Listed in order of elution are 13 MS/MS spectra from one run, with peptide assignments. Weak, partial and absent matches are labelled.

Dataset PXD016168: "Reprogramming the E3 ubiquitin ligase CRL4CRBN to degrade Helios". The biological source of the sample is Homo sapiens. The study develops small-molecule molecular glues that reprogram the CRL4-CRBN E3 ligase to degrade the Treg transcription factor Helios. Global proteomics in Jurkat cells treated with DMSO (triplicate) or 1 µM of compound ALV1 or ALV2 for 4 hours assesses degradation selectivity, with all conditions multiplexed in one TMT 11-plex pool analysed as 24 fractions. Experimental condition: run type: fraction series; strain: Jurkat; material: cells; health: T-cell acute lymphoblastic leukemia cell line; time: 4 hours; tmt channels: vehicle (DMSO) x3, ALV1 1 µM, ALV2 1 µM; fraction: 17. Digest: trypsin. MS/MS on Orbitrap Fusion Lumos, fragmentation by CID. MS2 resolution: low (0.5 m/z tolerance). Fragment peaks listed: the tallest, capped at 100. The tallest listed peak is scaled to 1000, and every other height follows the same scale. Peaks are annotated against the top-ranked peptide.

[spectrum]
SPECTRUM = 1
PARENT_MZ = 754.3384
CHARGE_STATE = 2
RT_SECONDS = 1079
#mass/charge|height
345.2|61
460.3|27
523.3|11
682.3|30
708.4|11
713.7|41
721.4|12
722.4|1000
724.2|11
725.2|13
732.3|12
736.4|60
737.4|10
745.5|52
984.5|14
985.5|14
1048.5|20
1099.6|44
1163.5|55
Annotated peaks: 523.3 = y4 | 1163.5 = y9 | 345.2 = b1 +(tmt)-N(deam) | 460.3 = b2 +D | 985.5 = b6 | 745.5 = precursor-18(2+)
Proposed peptides:
1. (tmt)-N(deam)DM(ox)TYNYANR (85%)
PTMs: a TMT 6/10/11-plex tag on the N-terminus, deamidation on N1 and oxidation on M3; Monoisotopic mass: 1506.6612 Da; Matched intensity: 15%; Species: Homo sapiens; Order not shown by the fragments: M3-N6, Y7-R10

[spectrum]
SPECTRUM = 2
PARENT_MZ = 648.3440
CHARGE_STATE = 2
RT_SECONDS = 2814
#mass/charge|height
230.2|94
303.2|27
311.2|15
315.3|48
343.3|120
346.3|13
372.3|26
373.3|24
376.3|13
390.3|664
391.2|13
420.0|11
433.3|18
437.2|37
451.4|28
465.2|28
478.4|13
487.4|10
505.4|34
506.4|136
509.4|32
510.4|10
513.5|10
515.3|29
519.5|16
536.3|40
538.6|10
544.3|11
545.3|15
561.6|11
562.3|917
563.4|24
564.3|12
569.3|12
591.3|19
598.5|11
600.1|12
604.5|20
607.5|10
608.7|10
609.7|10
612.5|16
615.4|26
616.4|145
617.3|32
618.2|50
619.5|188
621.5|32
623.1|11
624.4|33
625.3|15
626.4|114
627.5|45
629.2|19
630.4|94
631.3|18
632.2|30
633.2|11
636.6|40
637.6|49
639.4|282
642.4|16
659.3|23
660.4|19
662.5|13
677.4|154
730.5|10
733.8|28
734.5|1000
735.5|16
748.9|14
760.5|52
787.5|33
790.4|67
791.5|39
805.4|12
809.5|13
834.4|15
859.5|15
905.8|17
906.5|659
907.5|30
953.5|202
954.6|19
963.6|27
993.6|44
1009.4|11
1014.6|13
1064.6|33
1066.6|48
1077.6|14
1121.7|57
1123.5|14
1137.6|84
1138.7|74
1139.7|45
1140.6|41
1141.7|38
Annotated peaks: 390.3 = y4 | 505.4 = y5 +D | 562.3 = y6 +G | 677.4 = y7 +N(deam) | 790.4 = y8 +L | 953.5 = y9 +Y | 343.3 = b1 +(tmt)-I | 506.4 = b2 +Y | 619.5 = b3 +L | 734.5 = b4 +N(deam) | 791.5 = b5 +G | 906.5 = b6 +D | 963.6 = b7 +G | 1064.6 = b8 +T | 1121.7 = b9 +G | 372.3 = y4-18 | 659.3 = y7-18 | 639.4 = precursor-18(2+) | 391.2 = y4 isotope | 563.4 = y6 isotope | 735.5 = b4 isotope | 907.5 = b6 isotope | 954.6 = y9 isotope
Proposed peptides:
1. (tmt)-IYLN(deam)GDGTGR (99%)
PTMs: a TMT 6/10/11-plex tag on the N-terminus and deamidation on N4; Monoisotopic mass: 1294.6720 Da; Matched intensity: 69%; Species: Homo sapiens; Order not shown by the fragments: none

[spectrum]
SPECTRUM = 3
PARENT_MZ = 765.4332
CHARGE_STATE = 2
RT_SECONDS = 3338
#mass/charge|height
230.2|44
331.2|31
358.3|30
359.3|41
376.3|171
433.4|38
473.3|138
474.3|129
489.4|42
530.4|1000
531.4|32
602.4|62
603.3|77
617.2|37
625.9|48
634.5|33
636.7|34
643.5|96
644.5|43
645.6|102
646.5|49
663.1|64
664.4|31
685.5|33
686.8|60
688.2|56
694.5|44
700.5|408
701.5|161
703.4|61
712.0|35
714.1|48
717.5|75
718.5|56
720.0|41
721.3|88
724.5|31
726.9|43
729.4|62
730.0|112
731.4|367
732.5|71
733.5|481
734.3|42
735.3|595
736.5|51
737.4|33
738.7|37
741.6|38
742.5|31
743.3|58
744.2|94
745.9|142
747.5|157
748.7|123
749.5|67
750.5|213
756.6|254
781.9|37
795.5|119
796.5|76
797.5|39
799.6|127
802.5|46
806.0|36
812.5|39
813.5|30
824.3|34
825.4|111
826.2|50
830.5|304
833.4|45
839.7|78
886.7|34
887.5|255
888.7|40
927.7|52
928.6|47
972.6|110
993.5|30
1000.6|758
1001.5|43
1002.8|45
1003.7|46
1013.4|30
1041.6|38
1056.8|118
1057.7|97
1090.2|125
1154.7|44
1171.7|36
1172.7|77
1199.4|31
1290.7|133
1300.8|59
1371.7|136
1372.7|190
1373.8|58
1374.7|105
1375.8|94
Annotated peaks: 376.3 = y1 +K(tmt) | 433.4 = y2 +G | 530.4 = y3 +P | 643.5 = y4 +L | 700.5 = y5 +G | 799.6 = y6 +V | 1057.7 = y8 +EQ(deam) | 1172.7 = y9 +D | 358.3 = b1 +(tmt)-Q | 473.3 = b2 +D | 602.4 = b3 +E | 731.4 = b4 +Q(deam) | 830.5 = b5 +V | 887.5 = b6 +G | 1000.6 = b7 +L | 359.3 = y1-17 | 812.5 = b5-18 | 703.4 = a4 | 756.6 = precursor-18(2+) | 531.4 = y3 isotope | 644.5 = y4 isotope | 701.5 = y5 isotope | 732.5 = b4 isotope | 1001.5 = b7 isotope
Proposed peptides:
1. (tmt)-QDEQ(deam)VGLPGK(tmt) (50%)
2. (tmt)-Q(deam)DEQVGLPGK(tmt) (45%)
Species: Homo sapiens

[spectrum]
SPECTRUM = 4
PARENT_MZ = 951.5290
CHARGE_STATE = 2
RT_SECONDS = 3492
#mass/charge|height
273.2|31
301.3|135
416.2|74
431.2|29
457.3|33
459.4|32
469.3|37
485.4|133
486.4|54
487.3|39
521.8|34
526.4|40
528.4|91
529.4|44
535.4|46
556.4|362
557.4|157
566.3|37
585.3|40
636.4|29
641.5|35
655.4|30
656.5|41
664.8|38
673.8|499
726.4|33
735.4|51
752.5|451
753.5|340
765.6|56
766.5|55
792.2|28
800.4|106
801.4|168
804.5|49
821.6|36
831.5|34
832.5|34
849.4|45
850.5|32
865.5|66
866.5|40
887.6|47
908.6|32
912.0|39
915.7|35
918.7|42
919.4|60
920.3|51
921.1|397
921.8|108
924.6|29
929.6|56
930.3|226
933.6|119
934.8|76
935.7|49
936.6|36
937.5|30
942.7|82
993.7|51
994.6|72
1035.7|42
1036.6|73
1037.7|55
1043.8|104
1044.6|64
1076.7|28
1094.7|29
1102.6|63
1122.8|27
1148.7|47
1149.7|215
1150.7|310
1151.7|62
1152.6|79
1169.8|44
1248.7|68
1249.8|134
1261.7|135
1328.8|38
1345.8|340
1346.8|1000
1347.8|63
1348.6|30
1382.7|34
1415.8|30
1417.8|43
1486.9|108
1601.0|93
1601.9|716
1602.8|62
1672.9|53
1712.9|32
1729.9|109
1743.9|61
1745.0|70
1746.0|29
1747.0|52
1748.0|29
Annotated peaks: 416.2 = y4 | 655.4 = y7 +PAA | 752.5 = y8 +P | 865.5 = y9 +L | 993.7 = y11 +GA | 1094.7 = y12 +T | 1248.7 = y14 +PG | 1345.8 = y15 +P | 673.8 = y15(2+) | 1601.0 = y18 +PSA | 801.4 = y18(2+) | 301.3 = b1 +(tmt)-A | 485.4 = b3 +PS | 556.4 = b4 +A | 908.6 = b8 | 1036.6 = b10 +GA | 1149.7 = b11 +L | 735.4 = y8-17 | 1076.7 = y12-18 | 1328.8 = y15-17 | 1486.9 = y17-17 | 273.2 = a1 | 457.3 = a3 | 528.4 = a4 | 486.4 = b3 isotope | 557.4 = b4 isotope | 866.5 = y9 isotope | 1037.7 = b10 isotope
Proposed peptides:
1. (tmt)-APSAPPGTGALPPAAPSGR with an M+1 precursor (99%)
PTMs: a TMT 6/10/11-plex tag on the N-terminus; Monoisotopic mass: 1900.0370 Da; Matched intensity: 35%; Species: Homo sapiens; Order not shown by the fragments: P2-S3, P6-G7, G9-A10, P13-A15, P16-R19

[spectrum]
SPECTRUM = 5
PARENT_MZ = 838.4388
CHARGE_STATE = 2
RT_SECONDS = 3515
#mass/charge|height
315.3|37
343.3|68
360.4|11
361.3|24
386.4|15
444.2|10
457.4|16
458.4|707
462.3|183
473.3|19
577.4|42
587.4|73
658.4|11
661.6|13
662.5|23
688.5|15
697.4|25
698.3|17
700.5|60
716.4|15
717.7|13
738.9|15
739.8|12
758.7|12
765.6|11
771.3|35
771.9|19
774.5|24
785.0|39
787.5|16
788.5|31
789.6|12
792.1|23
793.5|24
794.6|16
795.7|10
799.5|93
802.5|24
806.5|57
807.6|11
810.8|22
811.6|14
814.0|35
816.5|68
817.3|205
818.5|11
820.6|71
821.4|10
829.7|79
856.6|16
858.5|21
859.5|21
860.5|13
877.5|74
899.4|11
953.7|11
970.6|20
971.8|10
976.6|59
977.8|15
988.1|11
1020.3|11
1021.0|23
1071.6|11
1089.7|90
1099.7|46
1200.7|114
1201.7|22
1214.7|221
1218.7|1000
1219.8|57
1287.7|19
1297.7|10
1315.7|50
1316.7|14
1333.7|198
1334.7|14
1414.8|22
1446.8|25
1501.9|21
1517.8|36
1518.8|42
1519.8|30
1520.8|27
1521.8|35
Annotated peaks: 361.3 = y3 +VSR | 462.3 = y4 +T | 577.4 = y5 +D | 820.6 = y7 +NE | 877.5 = y8 +G | 976.6 = y9 +V | 1089.7 = y10 +I | 1218.7 = y11 +E | 1333.7 = y12 +N(deam) | 458.4 = b2 +(tmt)-LN(deam) | 587.4 = b3 +E | 700.5 = b4 +I | 799.5 = b5 +V | 970.6 = b7 +GN | 1099.7 = b8 +E | 1214.7 = b9 +D | 1414.8 = b11 +TV | 1501.9 = b12 +S | 802.5 = y7-18 | 1200.7 = y11-18 | 315.3 = a1 | 829.7 = precursor-18(2+) | 821.4 = y7 isotope | 971.8 = b7 isotope | 1219.8 = y11 isotope | 1334.7 = y12 isotope
Proposed peptides:
1. (tmt)-LN(deam)EIVGNEDTVSR (99%)
PTMs: a TMT 6/10/11-plex tag on the N-terminus and deamidation on N2; Monoisotopic mass: 1674.8627 Da; Matched intensity: 70%; Species: Homo sapiens; Order not shown by the fragments: none

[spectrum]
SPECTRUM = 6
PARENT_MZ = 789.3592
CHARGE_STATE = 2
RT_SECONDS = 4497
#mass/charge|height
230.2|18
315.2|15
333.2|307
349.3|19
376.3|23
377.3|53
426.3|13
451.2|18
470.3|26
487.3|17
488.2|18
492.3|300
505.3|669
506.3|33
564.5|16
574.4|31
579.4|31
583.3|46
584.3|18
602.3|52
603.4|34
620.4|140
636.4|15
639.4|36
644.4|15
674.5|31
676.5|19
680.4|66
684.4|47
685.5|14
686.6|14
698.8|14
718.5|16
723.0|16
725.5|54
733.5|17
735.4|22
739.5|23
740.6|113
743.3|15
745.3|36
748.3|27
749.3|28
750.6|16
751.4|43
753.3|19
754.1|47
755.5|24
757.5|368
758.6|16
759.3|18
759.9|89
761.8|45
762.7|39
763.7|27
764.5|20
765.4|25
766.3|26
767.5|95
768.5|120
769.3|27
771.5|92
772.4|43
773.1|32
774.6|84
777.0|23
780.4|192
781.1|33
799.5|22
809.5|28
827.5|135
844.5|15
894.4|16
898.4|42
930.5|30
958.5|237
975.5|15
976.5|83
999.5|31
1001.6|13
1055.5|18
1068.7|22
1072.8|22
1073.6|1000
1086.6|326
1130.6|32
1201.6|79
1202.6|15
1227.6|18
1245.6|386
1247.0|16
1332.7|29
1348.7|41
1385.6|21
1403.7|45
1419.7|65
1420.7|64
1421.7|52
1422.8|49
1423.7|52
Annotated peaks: 333.2 = y3 +SAR | 505.3 = y5 +GD | 620.4 = y6 +N(deam) | 751.4 = y7 +M | 376.3 = y7(2+) | 898.4 = y8 +F | 999.5 = y9 +T | 1086.6 = y10 +S | 1201.6 = y11 +D | 377.3 = b1 +(tmt)-F | 492.3 = b2 +D | 579.4 = b3 +S | 680.4 = b4 +T | 827.5 = b5 +F | 958.5 = b6 +M | 1073.6 = b7 +N(deam) | 1130.6 = b8 +G | 1245.6 = b9 +D | 1332.7 = b10 +S | 1403.7 = b11 +A | 602.3 = y6-18 | 809.5 = b5-18 | 1385.6 = b11-18 | 799.5 = a5 | 930.5 = a6 | 780.4 = precursor-18(2+) | 506.3 = y5 isotope | 1202.6 = y11 isotope
Proposed peptides:
1. (tmt)-FDSTFMN(deam)GDSAR (99%)
PTMs: a TMT 6/10/11-plex tag on the N-terminus and deamidation on N7; Monoisotopic mass: 1576.7031 Da; Matched intensity: 61%; Species: Homo sapiens; Order not shown by the fragments: none

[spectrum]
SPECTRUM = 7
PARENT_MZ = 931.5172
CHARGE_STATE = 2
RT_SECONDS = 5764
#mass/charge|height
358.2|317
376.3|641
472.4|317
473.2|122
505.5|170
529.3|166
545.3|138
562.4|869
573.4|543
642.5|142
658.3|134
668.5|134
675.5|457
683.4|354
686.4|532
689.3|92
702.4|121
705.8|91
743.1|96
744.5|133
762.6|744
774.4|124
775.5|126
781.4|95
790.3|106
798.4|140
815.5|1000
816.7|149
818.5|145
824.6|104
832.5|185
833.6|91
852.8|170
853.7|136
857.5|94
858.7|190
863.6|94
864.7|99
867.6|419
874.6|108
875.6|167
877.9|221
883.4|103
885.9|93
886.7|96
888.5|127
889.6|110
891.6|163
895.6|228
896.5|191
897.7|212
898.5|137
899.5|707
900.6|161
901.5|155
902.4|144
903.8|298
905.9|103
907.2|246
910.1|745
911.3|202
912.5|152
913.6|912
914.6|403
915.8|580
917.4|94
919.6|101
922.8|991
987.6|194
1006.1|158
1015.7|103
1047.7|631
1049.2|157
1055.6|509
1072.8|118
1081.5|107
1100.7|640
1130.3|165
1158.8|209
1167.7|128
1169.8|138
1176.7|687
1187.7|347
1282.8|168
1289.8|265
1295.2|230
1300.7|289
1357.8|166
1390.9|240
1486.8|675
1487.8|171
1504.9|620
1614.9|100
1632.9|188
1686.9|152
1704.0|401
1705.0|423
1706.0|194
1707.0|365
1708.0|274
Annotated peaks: 376.3 = y1 +K(tmt) | 505.5 = y2 +E | 562.4 = y3 +G | 675.5 = y4 +L | 762.6 = y5 +S | 875.6 = y6 +L | 1047.7 = y8 +N(deam)G | 1176.7 = y9 +E | 1289.8 = y10 +I | 1390.9 = y11 +T | 1504.9 = y12 +N | 358.2 = b1 +(tmt)-Q | 472.4 = b2 +N | 573.4 = b3 +T | 686.4 = b4 +I | 815.5 = b5 +E | 987.6 = b7 +N(deam)G | 1100.7 = b8 +L | 1187.7 = b9 +S | 1300.7 = b10 +L | 1357.8 = b11 +G | 1486.8 = b12 +E | 668.5 = b4-18 | 913.6 = b6-17 | 1169.8 = b9-18 | 1282.8 = b10-18 | 922.8 = precursor-18(2+) | 473.2 = b2 isotope | 816.7 = b5 isotope | 914.6 = b6-17 isotope
Proposed peptides:
1. (tmt)-QNTIEN(deam)GLSLGEK(tmt) (95%)
PTMs: a TMT 6/10/11-plex tag on the N-terminus, deamidation on N6 and a TMT 6/10/11-plex tag on K13; Monoisotopic mass: 1861.0199 Da; Matched intensity: 50%; Species: Homo sapiens; Order not shown by the fragments: N6-G7

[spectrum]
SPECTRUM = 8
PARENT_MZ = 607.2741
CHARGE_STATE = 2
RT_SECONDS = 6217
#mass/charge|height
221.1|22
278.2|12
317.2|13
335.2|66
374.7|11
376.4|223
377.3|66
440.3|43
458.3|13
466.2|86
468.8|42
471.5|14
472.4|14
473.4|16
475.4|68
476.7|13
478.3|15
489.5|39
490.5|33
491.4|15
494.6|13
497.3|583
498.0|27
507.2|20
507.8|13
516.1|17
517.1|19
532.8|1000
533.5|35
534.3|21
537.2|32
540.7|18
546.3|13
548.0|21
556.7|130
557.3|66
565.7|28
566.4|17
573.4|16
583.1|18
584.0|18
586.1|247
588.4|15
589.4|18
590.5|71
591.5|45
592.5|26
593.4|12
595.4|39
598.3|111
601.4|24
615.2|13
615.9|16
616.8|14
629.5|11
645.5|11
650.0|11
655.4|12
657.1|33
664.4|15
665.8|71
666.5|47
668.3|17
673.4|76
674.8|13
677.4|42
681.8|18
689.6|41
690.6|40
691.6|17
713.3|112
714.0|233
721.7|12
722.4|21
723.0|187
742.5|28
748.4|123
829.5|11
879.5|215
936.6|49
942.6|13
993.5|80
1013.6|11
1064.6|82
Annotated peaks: 221.1 = y2 +AM | 335.2 = y4 +GG | 466.2 = y5 +M | 537.2 = y6 +A | 677.4 = b4 | 748.4 = b5 +A | 879.5 = b6 +M | 936.6 = b7 +G | 993.5 = b8 +G | 1064.6 = b9 +A | 598.3 = precursor-18(2+)
Proposed peptides:
1. (tmt)-MGQMAMGGAM (90%)
PTMs: a TMT 6/10/11-plex tag on the N-terminus; Monoisotopic mass: 1212.5326 Da; Matched intensity: 17%; Species: Homo sapiens; Order not shown by the fragments: M1-M4

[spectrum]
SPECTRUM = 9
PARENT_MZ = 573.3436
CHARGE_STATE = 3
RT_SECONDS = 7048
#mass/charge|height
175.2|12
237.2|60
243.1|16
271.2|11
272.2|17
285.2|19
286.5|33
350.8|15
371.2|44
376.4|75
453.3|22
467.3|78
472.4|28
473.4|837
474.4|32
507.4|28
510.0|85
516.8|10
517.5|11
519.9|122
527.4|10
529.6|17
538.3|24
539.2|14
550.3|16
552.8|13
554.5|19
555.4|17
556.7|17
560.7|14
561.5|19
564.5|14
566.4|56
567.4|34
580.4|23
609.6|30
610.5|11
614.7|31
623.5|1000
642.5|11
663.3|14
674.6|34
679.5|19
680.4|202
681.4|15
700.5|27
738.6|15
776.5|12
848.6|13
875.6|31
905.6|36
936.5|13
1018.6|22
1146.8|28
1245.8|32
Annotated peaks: 376.4 = y1 +K(tmt) | 473.4 = y2 +P | 237.2 = y2(2+) | 700.5 = y4 +QV | 519.9 = y8(2+) | 674.6 = y11(2+) +PVL | 371.2 = b3 +NQQ | 680.4 = b6 +PVL | 848.6 = b8 +PA | 905.6 = b9 +G | 453.3 = b9(2+) | 1018.6 = b10 +L | 510.0 = b10(2+) | 1146.8 = b11 +Q | 1245.8 = b12 +V | 623.5 = b12(2+) | 474.4 = y2 isotope | 681.4 = b6 isotope
Proposed peptides:
1. NQQPVLPAGLQVPK(tmt) (99%)
PTMs: a TMT 6/10/11-plex tag on K14; Monoisotopic mass: 1717.0089 Da; Matched intensity: 78%; Species: Homo sapiens; Order not shown by the fragments: N1-Q3, P4-L6, P7-A8

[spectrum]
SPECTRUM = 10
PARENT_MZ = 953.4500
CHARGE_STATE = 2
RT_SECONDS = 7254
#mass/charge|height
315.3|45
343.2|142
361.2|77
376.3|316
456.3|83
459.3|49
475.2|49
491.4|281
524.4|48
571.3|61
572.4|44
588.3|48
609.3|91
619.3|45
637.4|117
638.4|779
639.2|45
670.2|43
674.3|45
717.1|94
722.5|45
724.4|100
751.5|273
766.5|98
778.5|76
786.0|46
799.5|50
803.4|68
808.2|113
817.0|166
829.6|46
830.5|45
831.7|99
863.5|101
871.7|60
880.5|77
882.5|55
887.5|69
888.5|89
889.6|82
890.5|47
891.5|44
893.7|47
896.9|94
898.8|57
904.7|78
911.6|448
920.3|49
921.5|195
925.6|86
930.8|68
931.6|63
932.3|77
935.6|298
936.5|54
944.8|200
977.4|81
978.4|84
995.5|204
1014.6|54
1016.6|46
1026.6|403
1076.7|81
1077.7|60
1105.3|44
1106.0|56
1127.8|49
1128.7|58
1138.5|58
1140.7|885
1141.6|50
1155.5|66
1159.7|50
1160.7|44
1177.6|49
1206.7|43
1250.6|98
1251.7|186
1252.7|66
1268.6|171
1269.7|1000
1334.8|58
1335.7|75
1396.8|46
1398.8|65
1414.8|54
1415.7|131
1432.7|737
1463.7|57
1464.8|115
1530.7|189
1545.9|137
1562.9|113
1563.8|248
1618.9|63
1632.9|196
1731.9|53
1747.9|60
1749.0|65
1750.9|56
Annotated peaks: 376.3 = y1 +K(tmt) | 491.4 = y2 +D | 638.4 = y3 +F | 751.5 = y4 +I | 911.6 = y5 +C(cam) | 1026.6 = y6 +D | 1140.7 = y7 +N | 1269.7 = y8 +E | 1432.7 = y9 +Y | 717.1 = y9(2+) | 1545.9 = y10 +L | 1632.9 = y11 +S | 817.0 = y11(2+) | 896.9 = y12(2+) +C(cam) | 361.2 = b3 +LC(cam)S | 637.4 = b5 +LY | 766.5 = b6 +E | 880.5 = b7 +N | 995.5 = b8 +D | 1155.5 = b9 +C(cam) | 1268.6 = b10 +I | 1415.7 = b11 +F | 1530.7 = b12 +D | 893.7 = y5-18 | 1414.8 = y9-18 | 808.2 = y11-18(2+) | 343.2 = b3-18 | 456.3 = b4-18 | 619.3 = b5-18 | 863.5 = b7-17 | 978.4 = b8-17 | 1138.5 = b9-17 | 1250.6 = b10-18 | 609.3 = a5 | 1251.7 = y8-18 or b10-17 | 944.8 = precursor-18(2+) | 639.2 = y3 isotope | 1141.6 = y7 isotope
Proposed peptides:
1. LC(cam)SLYENDC(cam)IFDK(tmt) (99%)
PTMs: carbamidomethylation on C2, carbamidomethylation on C9 and a TMT 6/10/11-plex tag on K13; Monoisotopic mass: 1904.8851 Da; Matched intensity: 66%; Order not shown by the fragments: none

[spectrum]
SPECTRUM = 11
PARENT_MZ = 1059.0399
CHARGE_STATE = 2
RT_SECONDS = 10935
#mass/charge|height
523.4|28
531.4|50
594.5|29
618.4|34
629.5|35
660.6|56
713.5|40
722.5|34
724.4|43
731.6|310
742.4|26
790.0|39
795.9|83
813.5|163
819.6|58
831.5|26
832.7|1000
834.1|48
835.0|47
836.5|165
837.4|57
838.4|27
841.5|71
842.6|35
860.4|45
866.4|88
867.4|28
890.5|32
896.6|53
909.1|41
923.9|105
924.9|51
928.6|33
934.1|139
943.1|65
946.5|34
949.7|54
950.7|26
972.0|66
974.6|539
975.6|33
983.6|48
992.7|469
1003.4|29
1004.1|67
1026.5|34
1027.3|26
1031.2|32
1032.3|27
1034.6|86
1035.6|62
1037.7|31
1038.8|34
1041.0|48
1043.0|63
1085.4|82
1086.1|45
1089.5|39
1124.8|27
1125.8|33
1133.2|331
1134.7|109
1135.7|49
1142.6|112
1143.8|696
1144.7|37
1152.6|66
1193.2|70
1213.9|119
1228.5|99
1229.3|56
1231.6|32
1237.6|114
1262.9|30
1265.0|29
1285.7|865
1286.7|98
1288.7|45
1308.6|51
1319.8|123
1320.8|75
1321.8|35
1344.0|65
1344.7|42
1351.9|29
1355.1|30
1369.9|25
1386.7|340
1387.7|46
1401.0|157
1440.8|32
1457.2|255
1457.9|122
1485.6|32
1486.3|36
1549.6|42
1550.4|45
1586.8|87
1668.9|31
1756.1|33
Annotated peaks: 974.6 = y9 | 1285.7 = y12 +PDV | 1386.7 = y13 +T | 1586.8 = y15 +SL | 531.4 = b3 +(tmt)-TSL | 618.4 = b4 +S | 731.6 = b5 +L | 832.7 = b6 +T | 1143.8 = b9 +PDV | 1369.9 = b11 +PE | 1440.8 = b12 +A | 1668.9 = b14 +DL | 1756.1 = b15 +S | 713.5 = b5-18 | 1351.9 = b11-18 | 975.6 = y9 isotope | 1144.7 = b9 isotope | 1286.7 = y12 isotope | 1387.7 = y13 isotope
Proposed peptides:
1. (tmt)-TSLSLTPDVPEADLSEVD (99%)
PTMs: a TMT 6/10/11-plex tag on the N-terminus; Monoisotopic mass: 2116.0626 Da; Matched intensity: 44%; Species: Homo sapiens; Order not shown by the fragments: T1-L3, P7-V9, P10-E11, D13-L14, E16-D18

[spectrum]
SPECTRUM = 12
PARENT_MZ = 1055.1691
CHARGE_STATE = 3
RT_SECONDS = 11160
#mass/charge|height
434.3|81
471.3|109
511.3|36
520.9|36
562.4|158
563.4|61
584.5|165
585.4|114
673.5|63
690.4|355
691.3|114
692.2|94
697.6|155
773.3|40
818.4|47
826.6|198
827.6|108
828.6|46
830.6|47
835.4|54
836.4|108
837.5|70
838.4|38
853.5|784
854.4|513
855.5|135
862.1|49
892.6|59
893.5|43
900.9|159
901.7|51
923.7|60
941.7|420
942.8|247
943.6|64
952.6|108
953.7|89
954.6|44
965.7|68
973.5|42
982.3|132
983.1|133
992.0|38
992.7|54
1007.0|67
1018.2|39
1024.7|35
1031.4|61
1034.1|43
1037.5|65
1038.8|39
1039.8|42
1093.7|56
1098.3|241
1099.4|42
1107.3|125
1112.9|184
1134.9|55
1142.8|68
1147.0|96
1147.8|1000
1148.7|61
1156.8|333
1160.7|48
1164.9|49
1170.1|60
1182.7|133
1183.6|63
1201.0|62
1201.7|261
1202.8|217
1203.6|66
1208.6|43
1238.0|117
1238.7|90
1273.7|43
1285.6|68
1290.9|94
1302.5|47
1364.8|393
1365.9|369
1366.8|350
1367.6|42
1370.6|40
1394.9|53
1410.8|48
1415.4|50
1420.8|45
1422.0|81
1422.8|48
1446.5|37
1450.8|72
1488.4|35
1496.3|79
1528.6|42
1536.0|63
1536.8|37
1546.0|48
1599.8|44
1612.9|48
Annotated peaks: 434.3 = y3 +C(cam)VR | 562.4 = y4 +Q | 690.4 = y5 +Q | 853.5 = y6 +Y | 952.6 = y7 +V | 1182.7 = y9 +ET | 982.3 = y16(2+) | 1290.9 = y21(2+) | 471.3 = b2 +(tmt)-QL | 584.5 = b3 +I | 697.6 = b4 +I | 826.6 = b5 +E | 941.7 = b6 +D | 1201.7 = b8 +PY | 1364.8 = b9 +Y | 1422.0 = b10 +G | 1536.0 = b11 +N | 1238.0 = b19(2+) | 835.4 = y6-18 | 836.4 = y6-17 | 923.7 = b6-18 | 563.4 = y4 isotope | 691.3 = y5 isotope | 827.6 = b5 isotope | 837.5 = y6-17 isotope | 854.4 = y6 isotope | 942.8 = b6 isotope | 1183.6 = y9 isotope | 1202.8 = b8 isotope | 1422.8 = b10 isotope
Proposed peptides:
1. (tmt)-QLIIEDPYYGNDSD(-h2o)FETVYQQC(cam)VR (30%)
2. (tmt)-QLIIEDPYYGND(-h2o)SDFETVYQQC(cam)VR (30%)
3. (tmt)-QLIIEDPYYGNDS(-h2o)DFETVYQQC(cam)VR (15%)
4. (tmt)-QLIIEDPYYGNDSDFET(-h2o)VYQQC(cam)VR (10%)
Species: Homo sapiens

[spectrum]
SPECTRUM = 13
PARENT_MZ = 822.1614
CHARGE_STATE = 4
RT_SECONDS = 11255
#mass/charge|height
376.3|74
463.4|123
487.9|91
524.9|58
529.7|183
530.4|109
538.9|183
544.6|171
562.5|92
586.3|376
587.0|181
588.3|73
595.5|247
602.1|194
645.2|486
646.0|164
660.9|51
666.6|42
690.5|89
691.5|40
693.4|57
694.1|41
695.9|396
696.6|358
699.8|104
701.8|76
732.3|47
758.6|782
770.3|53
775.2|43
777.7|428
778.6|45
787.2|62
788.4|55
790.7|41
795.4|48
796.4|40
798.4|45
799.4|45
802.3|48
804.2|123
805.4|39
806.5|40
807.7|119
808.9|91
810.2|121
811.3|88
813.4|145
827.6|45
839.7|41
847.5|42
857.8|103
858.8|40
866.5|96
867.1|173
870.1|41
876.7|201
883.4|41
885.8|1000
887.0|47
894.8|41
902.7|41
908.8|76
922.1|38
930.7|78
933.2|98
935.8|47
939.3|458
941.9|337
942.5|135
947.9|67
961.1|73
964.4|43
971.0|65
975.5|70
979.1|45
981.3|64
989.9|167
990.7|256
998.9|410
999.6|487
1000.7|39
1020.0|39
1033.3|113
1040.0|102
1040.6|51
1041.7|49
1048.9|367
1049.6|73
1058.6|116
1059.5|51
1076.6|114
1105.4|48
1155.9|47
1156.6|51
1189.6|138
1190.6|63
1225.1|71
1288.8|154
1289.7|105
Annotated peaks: 376.3 = y1 +K(tmt) | 463.4 = y2 +S | 562.5 = y3 +V | 690.5 = y4 +Q | 487.9 = y6(2+) +HF | 602.1 = y8(2+) +DL | 695.9 = y10(2+) +TS | 777.7 = y11(2+) +Y | 885.8 = y13(2+) +DT | 941.9 = y14(2+) +L | 1048.9 = y16(2+) +VN | 732.3 = b4 | 975.5 = b6 +DQ | 1076.6 = b7 +T | 1189.6 = b8 +L | 1288.8 = b9 +V | 758.6 = b11(2+) +NL | 866.5 = b13(2+) +DT | 933.2 = y14-18(2+) | 998.9 = y15(2+) or b15(2+) | 691.5 = y4 isotope | 1190.6 = b8 isotope
Proposed peptides:
1. (tmt)-DEEEDQTLVNLDTYTSDLHFQVSK(tmt) with an M+1 precursor (98%)
PTMs: a TMT 6/10/11-plex tag on the N-terminus and a TMT 6/10/11-plex tag on K24; Monoisotopic mass: 3283.6138 Da; Matched intensity: 39%; Species: Homo sapiens; Order not shown by the fragments: D1-E4, D5-Q6, D12-T13, T15-S16, D17-L18, H19-F20